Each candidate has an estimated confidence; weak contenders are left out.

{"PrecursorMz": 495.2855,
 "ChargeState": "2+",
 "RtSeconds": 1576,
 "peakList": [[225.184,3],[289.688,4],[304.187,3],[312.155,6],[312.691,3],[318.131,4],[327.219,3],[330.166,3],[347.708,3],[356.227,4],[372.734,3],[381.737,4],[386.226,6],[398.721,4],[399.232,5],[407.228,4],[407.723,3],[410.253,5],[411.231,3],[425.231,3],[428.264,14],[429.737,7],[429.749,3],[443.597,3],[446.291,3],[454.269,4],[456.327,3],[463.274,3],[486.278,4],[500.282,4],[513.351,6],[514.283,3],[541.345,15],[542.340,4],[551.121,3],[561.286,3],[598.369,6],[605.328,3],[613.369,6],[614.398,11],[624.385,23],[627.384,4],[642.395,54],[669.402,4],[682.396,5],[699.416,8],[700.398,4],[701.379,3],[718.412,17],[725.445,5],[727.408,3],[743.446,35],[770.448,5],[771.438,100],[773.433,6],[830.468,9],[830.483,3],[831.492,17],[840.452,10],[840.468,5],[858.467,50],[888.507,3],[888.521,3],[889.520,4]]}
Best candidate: TGIRLTESL
How sure: near certain, 99%
PTMs: none | Elemental formula: C42H76N12O15 | Theoretical neutral mass: 988.5553 Da | Backbone bonds with an ion: 8 of 8 | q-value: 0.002 | Protein: Methionine synthase (Mtr, A6H5Y3) | Position in protein: 1187-1195 | Taxon: Mus musculus | Precursor neutral mass: 988.556 Da | Residues the ladder does not order: none
Assignments: 312.691 [b6-H2O++], 318.131 [int. TES], 330.166 [y3-H2O], 386.226 [b7++], 410.253 [b4-H2O], 411.231 [b4-NH3], 428.264 [b4], 429.737 [b8++], 486.278 [precursor-H2O++], 500.282 [int. RLTE], 513.351 [a5], 541.345 [b5], 614.398 [a6], 624.385 [b6-H2O], 642.395 [b6], 700.398 [y6-H2O], 701.379 [y6-NH3], 718.412 [y6], 743.446 [a7], 771.438 [b7], 831.492 [y7], 840.452 [b8-H2O], 858.467 [b8], 888.521 [y8]

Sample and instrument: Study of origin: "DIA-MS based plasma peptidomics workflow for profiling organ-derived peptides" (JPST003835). Material from Mus musculus was analysed. Sample conditions: material: plasma; extract: endogenous peptide extract. The experiment did not involve protease digestion of the sample. Analysis was carried out on timsTOF HT.